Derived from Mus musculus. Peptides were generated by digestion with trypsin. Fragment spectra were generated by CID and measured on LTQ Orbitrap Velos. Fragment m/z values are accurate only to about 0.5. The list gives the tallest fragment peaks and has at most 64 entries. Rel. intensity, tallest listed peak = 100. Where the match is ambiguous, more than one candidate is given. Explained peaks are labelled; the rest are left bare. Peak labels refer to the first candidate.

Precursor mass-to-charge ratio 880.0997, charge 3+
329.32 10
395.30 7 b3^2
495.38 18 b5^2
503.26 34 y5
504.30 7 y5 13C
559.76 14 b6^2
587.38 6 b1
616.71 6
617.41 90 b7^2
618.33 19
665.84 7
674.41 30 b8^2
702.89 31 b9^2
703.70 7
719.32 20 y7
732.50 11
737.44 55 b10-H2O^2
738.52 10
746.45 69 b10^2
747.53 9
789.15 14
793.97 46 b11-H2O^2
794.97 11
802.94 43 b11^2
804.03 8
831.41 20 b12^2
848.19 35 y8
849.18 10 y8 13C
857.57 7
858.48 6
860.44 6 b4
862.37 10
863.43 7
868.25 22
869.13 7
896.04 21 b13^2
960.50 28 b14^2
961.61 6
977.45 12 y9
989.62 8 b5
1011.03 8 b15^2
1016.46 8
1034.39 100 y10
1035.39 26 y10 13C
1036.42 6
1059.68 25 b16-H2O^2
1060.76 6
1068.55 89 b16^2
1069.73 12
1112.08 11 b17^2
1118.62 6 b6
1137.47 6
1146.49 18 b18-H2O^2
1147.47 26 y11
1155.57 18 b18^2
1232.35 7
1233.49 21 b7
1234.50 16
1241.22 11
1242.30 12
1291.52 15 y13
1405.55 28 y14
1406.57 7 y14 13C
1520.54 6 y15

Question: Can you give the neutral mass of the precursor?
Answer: Subtract 1.00728 from the m/z and multiply the result by 3: 2637.277 Da.

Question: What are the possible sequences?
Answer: (+229.16)-K(+229.16)AMAEEDNGSIGEETDSSPGR
Estimated confidence: 99%

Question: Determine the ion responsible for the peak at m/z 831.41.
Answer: The ion b12^2 gives the peak at m/z 831.41; it corresponds to the first 12 residues (KAMAEEDNGSIG), charge 2+.